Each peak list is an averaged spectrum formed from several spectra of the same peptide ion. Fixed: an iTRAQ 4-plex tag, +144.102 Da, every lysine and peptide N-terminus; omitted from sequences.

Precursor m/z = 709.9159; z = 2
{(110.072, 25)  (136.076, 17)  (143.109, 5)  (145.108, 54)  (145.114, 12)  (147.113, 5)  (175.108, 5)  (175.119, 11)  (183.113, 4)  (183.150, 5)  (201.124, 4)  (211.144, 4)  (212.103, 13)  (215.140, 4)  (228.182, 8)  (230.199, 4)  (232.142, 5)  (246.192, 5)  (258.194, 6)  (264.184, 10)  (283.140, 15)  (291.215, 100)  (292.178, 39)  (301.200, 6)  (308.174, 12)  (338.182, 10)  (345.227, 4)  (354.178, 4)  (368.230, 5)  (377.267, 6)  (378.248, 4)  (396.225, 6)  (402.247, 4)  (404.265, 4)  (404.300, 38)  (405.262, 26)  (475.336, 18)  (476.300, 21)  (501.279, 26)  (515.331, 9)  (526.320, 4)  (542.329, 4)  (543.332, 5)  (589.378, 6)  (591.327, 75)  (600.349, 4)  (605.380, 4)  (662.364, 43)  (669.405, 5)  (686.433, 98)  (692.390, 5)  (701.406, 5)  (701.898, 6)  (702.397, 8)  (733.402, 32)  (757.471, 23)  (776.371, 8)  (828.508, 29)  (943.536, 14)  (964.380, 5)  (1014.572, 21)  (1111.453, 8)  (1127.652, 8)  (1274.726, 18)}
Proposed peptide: FIADAAPNAIK [near certain, 99%]
Intensity explained: 72%
Bond coverage: 10 of 10
Taxon: Plasmodium falciparum
Residues the ladder does not order: none
Peak labels: 291.215 -> y1, 686.433 -> y5, 591.327 -> b4, 145.108 -> cleaved tag, 662.364 -> b5, 292.178 -> b1, 404.300 -> y2, 733.402 -> b6, 828.508 -> y7, 405.262 -> b2, 757.471 -> y6, 476.300 -> b3, 1014.572 -> y9, 475.336 -> y3, 283.140 -> int. APN, 943.536 -> y8, 212.103 -> int. PN, 264.184 -> a1, 1127.652 -> y10, 702.397 -> precursor-17^2 iso2, 589.378 -> y4, 701.898 -> precursor-17^2 iso1, 396.225 -> int. PNAI, 377.267 -> a2, 701.406 -> precursor-17^2, 669.405 -> y5-17, 354.178 -> int. AAPN

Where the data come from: Source species: Plasmodium falciparum. Fragmented using HCD.